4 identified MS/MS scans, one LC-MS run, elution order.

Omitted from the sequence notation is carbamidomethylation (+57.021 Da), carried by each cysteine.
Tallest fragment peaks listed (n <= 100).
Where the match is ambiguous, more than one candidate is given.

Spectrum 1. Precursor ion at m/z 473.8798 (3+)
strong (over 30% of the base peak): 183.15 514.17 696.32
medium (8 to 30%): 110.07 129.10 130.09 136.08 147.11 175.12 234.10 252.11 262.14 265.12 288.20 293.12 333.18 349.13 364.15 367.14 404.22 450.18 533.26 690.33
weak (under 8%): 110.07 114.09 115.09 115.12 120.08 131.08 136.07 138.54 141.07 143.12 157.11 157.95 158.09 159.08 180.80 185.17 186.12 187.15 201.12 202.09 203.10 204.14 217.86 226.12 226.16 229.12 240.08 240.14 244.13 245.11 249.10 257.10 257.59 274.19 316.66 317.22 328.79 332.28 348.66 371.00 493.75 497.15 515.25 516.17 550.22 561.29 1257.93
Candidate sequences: {"HNDM(+15.99)PIYEAADK": "99%"}
Precursor error: +2.8 ppm
Order not fixed by the main ion series: H1-N2, P5-I6
Ions assigned: 110.07 -> immonium H; 129.10 -> y1-H2O+; 130.09 -> y1-NH3+; 136.08 -> immonium Y; 147.11 -> y1+; 234.10 -> b2-H2O+; 244.13 -> y2-H2O+; 245.11 -> y2-NH3+; 252.11 -> b2+; 257.59 -> b4++; 262.14 -> y2+; 265.12 -> YE-CO internal; 293.12 -> YE internal; 333.18 -> y3+; 348.66 -> y6++; 349.13 -> b3-H2O+; 364.15 -> YEA internal; 367.14 -> b3+; 404.22 -> y4+; 450.18 -> b4-CH4SO+; 497.15 -> b4-NH3+; 514.17 -> b4+; 515.25 -> y5-H2O+; 533.26 -> y5+; 696.32 -> y6+

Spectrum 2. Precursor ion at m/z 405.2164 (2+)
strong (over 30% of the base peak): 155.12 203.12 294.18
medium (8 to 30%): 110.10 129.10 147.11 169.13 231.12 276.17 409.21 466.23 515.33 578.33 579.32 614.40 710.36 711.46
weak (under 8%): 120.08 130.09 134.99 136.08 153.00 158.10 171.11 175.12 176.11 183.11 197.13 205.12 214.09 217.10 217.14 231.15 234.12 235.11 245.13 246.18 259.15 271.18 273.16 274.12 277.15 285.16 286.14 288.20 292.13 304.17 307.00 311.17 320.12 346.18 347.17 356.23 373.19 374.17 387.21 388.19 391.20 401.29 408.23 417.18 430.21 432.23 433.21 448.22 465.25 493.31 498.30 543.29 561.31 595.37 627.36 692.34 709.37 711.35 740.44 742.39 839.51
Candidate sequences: {"VMLGN(+0.98)FK": "99%"}
Precursor error: +3.6 ppm
Order not fixed by the main ion series: none
Ions assigned: 120.08 -> immonium F; 129.10 -> y1-H2O+; 130.09 -> y1-NH3+; 147.11 -> y1+; 203.12 -> a2+; 231.12 -> b2+; 276.17 -> y2-H2O+; 286.14 -> LGN(+0.98) internal; 294.18 -> y2+; 320.12 -> GN(+0.98)F internal; 347.17 -> y6-NH3++; 391.20 -> y3-H2O+; 409.21 -> y3+; 417.18 -> MLGN(+0.98) internal; 433.21 -> LGN(+0.98)F internal; 448.22 -> y4-H2O+; 466.23 -> y4+; 579.32 -> y5+; 710.36 -> y6+

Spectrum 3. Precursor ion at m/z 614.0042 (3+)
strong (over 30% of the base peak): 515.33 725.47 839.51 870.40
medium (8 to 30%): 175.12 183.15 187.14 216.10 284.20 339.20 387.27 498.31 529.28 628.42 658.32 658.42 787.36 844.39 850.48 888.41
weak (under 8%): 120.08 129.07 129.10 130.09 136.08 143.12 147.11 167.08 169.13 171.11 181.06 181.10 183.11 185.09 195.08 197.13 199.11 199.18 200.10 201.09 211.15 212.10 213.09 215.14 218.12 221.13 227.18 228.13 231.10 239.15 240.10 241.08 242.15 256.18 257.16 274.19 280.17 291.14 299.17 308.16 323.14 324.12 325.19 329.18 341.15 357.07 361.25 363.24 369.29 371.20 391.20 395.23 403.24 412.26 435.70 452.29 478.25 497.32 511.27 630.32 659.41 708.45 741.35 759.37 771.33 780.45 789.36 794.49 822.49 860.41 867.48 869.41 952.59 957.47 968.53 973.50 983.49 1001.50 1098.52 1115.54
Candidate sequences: {"VRDGTEQ(+0.98)TINPIQIVR": "99%"}
Precursor error: +3.1 ppm
Order not fixed by the main ion series: V1-R2, G4-T5
Ions assigned: 175.12 -> y1+; 183.15 -> PI-CO internal; 187.14 -> TI-CO internal; 197.13 -> TI-H2O internal; 211.15 -> PI internal; 212.10 -> NP internal; 213.09 -> TE-H2O internal; 215.14 -> TI internal; 228.13 -> IN internal; 231.10 -> TE internal; 239.15 -> b2-NH3+; 242.15 -> IQ internal; 256.18 -> b2+; 257.16 -> y2-NH3+; 274.19 -> y2+; 325.19 -> INP internal; 329.18 -> TIN internal; 339.20 -> PIQ internal; 363.24 -> y6++; 371.20 -> b3+; 387.27 -> y3+; 435.70 -> b8-H2O++; 452.29 -> PIQI internal; 497.32 -> y4-H2O+; 498.31 -> y4-NH3+; 511.27 -> b5-H2O+; 515.33 -> y4+; 529.28 -> b5+; 628.42 -> y5+; 630.32 -> a6+; 658.32 -> b6+; 708.45 -> y6-NH3+; 725.47 -> y6+; 759.37 -> a7+; 787.36 -> b7+; 822.49 -> y7-NH3+; 839.51 -> y7+; 860.41 -> a8+; 870.40 -> b8-H2O+; 888.41 -> b8+; 952.59 -> y8+; 973.50 -> a9+; 983.49 -> b9-H2O+; 1001.50 -> b9+; 1115.54 -> b10+

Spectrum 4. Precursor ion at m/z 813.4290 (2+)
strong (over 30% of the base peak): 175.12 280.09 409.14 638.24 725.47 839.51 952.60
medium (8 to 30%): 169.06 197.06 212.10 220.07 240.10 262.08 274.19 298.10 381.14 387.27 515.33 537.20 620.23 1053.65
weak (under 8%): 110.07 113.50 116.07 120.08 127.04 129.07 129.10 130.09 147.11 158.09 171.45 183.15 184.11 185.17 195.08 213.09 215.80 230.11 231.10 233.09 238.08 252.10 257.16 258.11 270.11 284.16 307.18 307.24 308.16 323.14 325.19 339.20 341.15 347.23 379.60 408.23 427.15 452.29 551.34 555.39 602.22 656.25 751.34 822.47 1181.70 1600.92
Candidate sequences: {"(+42.01)-DGTEQTINPIQIVR": "99%"}
Precursor error: +0.9 ppm
Order not fixed by the main ion series: D1-E4, P9-I10
Ions assigned: 158.09 -> y1-NH3+; 175.12 -> y1+; 184.11 -> NP-CO internal; 197.06 -> b2-H2O+; 212.10 -> NP internal; 213.09 -> TE-H2O internal; 230.11 -> QT internal; 231.10 -> TE internal; 240.10 -> EQ-H2O internal; 257.16 -> y2-NH3+; 258.11 -> EQ internal; 274.19 -> y2+; 298.10 -> b3-H2O+; 325.19 -> INP internal; 339.20 -> PIQ internal; 387.27 -> y3+; 427.15 -> b4-H2O+; 452.29 -> PIQI internal; 515.33 -> y4+; 656.25 -> b6-H2O+; 725.47 -> y6+; 839.51 -> y7+; 952.60 -> y8+; 1053.65 -> y9+; 1181.70 -> y10+

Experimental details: Organism: Homo sapiens. Protease: trypsin. Method used for fragmentation: HCD.